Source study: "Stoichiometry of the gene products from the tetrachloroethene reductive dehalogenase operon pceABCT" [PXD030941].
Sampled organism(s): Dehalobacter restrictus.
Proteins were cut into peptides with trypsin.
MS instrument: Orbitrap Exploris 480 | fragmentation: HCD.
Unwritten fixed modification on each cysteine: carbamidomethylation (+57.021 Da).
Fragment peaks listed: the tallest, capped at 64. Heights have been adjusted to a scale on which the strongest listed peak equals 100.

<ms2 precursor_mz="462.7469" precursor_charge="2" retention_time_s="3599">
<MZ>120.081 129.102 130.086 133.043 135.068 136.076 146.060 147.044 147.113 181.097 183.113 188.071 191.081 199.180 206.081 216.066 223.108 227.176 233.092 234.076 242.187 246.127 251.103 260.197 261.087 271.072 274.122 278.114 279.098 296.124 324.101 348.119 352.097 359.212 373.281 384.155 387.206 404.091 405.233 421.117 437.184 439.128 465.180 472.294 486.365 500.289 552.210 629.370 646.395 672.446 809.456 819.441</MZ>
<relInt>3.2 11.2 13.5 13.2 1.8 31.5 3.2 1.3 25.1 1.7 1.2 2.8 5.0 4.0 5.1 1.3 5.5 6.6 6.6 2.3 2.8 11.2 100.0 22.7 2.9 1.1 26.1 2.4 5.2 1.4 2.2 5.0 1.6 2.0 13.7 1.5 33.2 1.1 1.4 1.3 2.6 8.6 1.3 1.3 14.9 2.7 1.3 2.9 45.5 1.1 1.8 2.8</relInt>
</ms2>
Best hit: DYCLLLK, 0.99
Molecular formula: C42H69N9O12S
Monoisotopic mass: 923.4786 Da
Backbone bonds with an ion: 6 of 6
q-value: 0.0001
Protein: Hydrogenase small subunit (GQ588_03005, A0A857DG49)
Interpreted peaks: 129.102 y1-H2O+ | 130.086 y1-NH3+ | 133.043 imm(C(cam)) | 136.076 imm(Y) | 147.113 y1+ | 199.180 LL-CO internal | 227.176 LL internal | 242.187 y2-H2O+ | 246.127 CL-CO internal | 251.103 a2+ | 260.197 y2+ | 261.087 b2-H2O+ | 274.122 CL internal | 279.098 b2+ | 324.101 YC internal | 373.281 y3+ | 387.206 CLL internal | 405.233 y6++ | 421.117 b3-H2O+ | 437.184 YCL internal | 439.128 b3+ | 486.365 y4+ | 500.289 CLLL internal | 552.210 b4+ | 629.370 y5-NH3+ | 646.395 y5+ | 809.456 y6+